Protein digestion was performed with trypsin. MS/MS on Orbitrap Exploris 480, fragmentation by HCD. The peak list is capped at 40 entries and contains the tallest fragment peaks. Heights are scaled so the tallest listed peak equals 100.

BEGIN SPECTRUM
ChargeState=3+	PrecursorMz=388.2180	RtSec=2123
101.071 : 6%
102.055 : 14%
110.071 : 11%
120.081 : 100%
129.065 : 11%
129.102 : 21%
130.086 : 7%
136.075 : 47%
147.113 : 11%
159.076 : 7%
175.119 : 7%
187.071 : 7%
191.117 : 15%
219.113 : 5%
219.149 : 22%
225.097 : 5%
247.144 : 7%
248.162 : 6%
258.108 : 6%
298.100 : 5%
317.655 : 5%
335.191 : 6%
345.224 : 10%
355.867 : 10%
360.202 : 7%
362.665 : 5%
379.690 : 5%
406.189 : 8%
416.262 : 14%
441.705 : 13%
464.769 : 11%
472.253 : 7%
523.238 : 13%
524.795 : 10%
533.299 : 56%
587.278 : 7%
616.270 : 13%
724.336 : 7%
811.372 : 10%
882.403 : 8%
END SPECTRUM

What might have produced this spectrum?
  PHRENLAAVR | 99%

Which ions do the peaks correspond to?
102.055 → immonium E
110.071 → immonium H
175.119 → y1
317.655 → b5++
345.224 → y3
355.867 → y9+++
416.262 → y4
464.769 → y8++
533.299 → y9++